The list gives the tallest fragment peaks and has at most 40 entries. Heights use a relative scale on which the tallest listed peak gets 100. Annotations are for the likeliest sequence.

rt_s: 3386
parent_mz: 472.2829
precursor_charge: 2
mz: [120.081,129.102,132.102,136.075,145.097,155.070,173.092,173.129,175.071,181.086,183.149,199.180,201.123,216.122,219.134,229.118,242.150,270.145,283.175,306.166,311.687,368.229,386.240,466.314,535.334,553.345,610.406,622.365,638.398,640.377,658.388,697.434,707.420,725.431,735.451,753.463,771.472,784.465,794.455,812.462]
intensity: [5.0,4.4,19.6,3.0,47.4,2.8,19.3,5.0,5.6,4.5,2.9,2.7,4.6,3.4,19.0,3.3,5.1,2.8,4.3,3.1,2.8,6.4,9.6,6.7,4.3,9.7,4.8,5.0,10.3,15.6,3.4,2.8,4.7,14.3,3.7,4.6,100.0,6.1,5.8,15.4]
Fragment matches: 132.102 y_1; 219.134 y_2; 306.166 y_3; 771.472 y_7; 386.240 y_7++; 173.092 b_2; 270.145 b_3; 638.398 b_6; 725.431 b_7; 812.462 b_8; 201.123 y_2-H2O; 753.463 y_7-H2O; 707.420 b_7-H2O; 794.455 b_8-H2O; 145.097 a_2; 242.150 a_3; 610.406 a_6; 697.434 a_7; 784.465 a_8; 175.071 internal-SS; 466.314 internal-PRVL; 553.345 internal-PRVLS; 640.377 internal-PRVLSS
Suggested sequence: TAPRVLSSL
Est. probability: 0.99
Mods: none
Chemical formula: C41H74N12O13
Calculated monoisotopic mass: 942.5498 Da
Precursor mass error: +1.5 ppm
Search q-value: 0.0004
From protein: WD repeat and SOCS box-containing protein 2 (WSB2, Q9NYS7)
Stretches of unproven order: T1-A2, R4-L6

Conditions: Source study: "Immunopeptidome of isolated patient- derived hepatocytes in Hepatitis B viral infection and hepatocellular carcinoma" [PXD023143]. organism=Homo sapiens. Sample details: extract: HLA-I bound peptides (immunoprecipitation). Digestion: none; peptides measured without protease treatment. Spectra from Orbitrap Fusion Lumos, fragmentation method HCD.